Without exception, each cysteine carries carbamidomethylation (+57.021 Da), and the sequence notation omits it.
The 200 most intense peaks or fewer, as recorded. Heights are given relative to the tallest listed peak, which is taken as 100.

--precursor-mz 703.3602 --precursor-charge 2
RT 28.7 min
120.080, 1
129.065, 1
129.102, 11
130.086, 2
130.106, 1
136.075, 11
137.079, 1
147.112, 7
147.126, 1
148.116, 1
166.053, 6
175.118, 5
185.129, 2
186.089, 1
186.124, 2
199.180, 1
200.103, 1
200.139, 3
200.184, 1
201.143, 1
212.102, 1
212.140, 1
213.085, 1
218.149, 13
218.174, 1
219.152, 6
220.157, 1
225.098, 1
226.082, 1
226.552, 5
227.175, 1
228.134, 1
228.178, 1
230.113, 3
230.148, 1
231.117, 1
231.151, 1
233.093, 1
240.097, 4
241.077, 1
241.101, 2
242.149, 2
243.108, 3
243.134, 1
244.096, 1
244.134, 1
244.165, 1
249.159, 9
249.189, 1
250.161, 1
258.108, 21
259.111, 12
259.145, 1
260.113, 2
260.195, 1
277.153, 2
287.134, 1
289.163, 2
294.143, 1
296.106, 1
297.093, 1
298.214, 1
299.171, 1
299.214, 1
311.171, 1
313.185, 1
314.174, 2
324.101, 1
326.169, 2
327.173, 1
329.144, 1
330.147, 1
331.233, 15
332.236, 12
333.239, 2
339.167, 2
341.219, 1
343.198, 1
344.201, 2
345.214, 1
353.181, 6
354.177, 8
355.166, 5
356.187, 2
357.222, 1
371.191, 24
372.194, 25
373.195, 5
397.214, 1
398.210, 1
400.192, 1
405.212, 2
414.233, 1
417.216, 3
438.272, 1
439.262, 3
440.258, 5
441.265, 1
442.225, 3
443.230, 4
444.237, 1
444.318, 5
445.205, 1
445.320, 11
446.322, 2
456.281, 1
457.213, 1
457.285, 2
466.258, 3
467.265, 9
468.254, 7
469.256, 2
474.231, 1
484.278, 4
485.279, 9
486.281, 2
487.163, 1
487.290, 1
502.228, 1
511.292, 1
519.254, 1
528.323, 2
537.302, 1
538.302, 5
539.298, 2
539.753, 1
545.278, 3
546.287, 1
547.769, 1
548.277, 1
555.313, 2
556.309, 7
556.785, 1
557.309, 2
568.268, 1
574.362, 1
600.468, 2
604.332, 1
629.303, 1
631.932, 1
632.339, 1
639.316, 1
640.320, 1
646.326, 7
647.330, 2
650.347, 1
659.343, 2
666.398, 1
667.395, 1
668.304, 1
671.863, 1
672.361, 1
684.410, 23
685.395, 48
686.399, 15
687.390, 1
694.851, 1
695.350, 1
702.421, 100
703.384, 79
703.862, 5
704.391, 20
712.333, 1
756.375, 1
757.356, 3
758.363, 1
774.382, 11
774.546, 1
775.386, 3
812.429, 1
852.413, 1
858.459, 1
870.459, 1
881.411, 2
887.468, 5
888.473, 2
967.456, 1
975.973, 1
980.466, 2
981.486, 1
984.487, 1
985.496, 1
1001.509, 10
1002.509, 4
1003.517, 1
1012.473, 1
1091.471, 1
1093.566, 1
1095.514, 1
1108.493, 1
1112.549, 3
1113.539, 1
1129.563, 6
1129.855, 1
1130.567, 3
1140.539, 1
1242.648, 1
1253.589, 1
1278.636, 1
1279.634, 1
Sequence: YLQNLQTQQNR
Match confidence: secure
Elemental formula: C59H96N20O20
Precursor error: -3.6 ppm
Cleavages seen: 10 of 10
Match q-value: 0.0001
Protein: Flagellin (Ferpe_1847, H9UEF4)
Organism: Fervidobacterium pennivorans
Fragment annotation:
y1	175.118
y2	289.163
y3	417.216
y4	545.278
y5	646.326
y6	774.382
y7	887.468
y8	1001.509
y9	1129.563
y10	1242.648
b2	277.153
b3	405.212
b4	519.254
b5	632.339
y3-NH3	400.192
y5-NH3	629.303
y6-H2O	756.375
y6-NH3	757.356
y8-NH3	984.487
y9-NH3	1112.549
b2-H2O	259.145
b4-NH3	502.228
a2	249.159
p-NH3^2	694.851
immonium Y	136.075
immonium Y+i	137.079
a2+i	250.161
y4+i	546.287
y5+i	647.330
p-NH3^2+i	695.350
y6-NH3+i	758.363
y6+i	775.386
y7+i	888.473
y8-NH3+i	985.496
y8+i	1002.509
y8+2i	1003.517
y9+i	1130.567

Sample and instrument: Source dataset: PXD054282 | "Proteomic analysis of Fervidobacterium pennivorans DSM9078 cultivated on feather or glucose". Organism of origin: Fervidobacterium pennivorans DSM 9078. Sample conditions: strain: DSM 9078; genome: CP003260. The sample was digested using trypsin. The data come from Orbitrap Exploris 480.